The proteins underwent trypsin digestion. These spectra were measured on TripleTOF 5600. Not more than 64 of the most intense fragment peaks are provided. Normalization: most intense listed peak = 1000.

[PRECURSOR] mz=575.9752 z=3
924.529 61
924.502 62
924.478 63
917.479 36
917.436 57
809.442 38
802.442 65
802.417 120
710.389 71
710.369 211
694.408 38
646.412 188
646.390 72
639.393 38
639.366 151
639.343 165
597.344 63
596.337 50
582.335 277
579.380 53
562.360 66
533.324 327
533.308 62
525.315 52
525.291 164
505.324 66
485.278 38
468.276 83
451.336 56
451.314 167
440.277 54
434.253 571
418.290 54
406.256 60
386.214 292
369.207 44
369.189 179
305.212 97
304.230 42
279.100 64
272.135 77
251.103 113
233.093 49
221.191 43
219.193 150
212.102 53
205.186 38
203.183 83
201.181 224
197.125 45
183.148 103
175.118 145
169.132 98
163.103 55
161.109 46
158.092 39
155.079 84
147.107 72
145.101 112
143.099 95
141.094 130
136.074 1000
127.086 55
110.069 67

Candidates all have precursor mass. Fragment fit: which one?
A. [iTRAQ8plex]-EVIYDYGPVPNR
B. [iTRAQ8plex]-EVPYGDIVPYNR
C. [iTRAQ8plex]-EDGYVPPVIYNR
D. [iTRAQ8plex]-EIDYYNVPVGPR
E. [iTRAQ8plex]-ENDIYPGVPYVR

A ([iTRAQ8plex]-EVIYDYGPVPNR). b and y ions matched in the spectrum: 11 for A, 3 for B, 2 for C, 3 for D and 2 for E.

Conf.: high
What each peak is: 175.118 y1, 386.214 y3, 485.278 y4, 582.335 y5, 639.366 y6, 802.417 y7, 917.436 y8, 434.253 b1, 533.324 b2, 646.412 b3, 924.502 b5, 158.092 y1-NH3, 272.135 y2-NH3, 369.189 y3-NH3, 406.256 a1, 505.324 a2, 127.086 int(GP-CO), 155.079 int(GP), 212.102 int(PN), 136.074 Imm-Y, 305.212 cleaved tag